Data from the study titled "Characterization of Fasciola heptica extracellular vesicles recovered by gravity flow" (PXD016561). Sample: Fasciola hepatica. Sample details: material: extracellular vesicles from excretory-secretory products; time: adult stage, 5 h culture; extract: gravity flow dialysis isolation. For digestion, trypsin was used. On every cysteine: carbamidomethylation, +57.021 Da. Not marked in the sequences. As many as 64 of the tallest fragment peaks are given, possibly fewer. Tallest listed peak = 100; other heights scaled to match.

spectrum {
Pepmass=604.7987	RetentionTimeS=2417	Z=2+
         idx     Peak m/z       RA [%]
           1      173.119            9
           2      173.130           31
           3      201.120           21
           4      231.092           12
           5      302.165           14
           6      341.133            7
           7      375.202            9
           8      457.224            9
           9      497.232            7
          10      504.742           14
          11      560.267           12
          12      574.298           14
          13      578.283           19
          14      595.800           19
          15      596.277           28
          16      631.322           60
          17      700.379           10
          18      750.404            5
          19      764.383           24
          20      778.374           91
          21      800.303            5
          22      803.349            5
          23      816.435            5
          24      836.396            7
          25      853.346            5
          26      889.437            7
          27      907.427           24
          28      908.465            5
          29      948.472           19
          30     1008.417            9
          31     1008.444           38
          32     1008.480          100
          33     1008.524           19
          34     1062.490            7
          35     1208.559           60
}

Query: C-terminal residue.
R, that is, arginine.

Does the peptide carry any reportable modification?
Modifications to report: none.

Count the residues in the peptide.
Residues: 11.

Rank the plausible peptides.
- TVTEFGAQAER, 0.99

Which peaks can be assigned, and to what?
173.130 -> a2, 201.120 -> b2, 302.165 -> b3, 375.202 -> y3, 504.742 -> y9(2+), 560.267 -> b5-H2O, 574.298 -> y5, 578.283 -> b5, 595.800 -> parent-H2O(2+), 596.277 -> parent-NH3(2+), 631.322 -> y6, 778.374 -> y7, 907.427 -> y8, 1008.480 -> y9

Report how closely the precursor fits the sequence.
The calculated m/z comes out at 604.7989, for an error of -0.4 ppm.

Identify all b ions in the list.
b2, b3 and b5.